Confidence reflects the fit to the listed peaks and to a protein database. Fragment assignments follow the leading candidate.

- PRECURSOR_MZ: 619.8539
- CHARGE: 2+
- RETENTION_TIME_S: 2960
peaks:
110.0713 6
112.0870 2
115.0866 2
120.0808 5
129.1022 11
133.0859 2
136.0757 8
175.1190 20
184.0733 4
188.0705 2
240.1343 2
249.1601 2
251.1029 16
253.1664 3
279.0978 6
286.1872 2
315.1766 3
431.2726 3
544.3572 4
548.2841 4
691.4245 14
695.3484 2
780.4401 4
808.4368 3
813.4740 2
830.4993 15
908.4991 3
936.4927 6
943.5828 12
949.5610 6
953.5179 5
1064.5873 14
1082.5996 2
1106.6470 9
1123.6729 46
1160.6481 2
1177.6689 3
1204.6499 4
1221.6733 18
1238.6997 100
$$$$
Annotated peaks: {"175.1190": "y1", "431.2726": "y3", "544.3572": "y4", "691.4245": "y5", "1123.6729": "y8", "279.0978": "b2", "548.2841": "b4", "695.3484": "b5", "808.4368": "b6", "936.4927": "b7", "1064.5873": "b8", "286.1872": "y2-NH3", "830.4993": "y6-NH3", "943.5828": "y7-NH3", "1106.6470": "y8-NH3", "251.1029": "a2", "780.4401": "a6", "908.4991": "a7", "1238.6997": "p", "112.0870": "immonium R-NH3", "120.0808": "immonium F", "136.0757": "immonium Y"}
Peptide matches:
1. DYLRFLQKR, probability 99%
Chemical formula: C57H91N17O14
Precursor mass error: +0.1 ppm
Cleavages seen: 7 of 8
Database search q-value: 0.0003
Protein's organism: Homo sapiens
Observed mass: 1237.693 Da
Stretches of unproven order: L3-R4

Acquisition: Origin (species): Homo sapiens. The sample: material: lung tumor tissue; clinical group: non-small cell lung carcinoma; extract: MHC class I immunoprecipitation (W6/32), eluted peptides. Enzyme: none (no digestion step). These spectra were measured on orbitrap.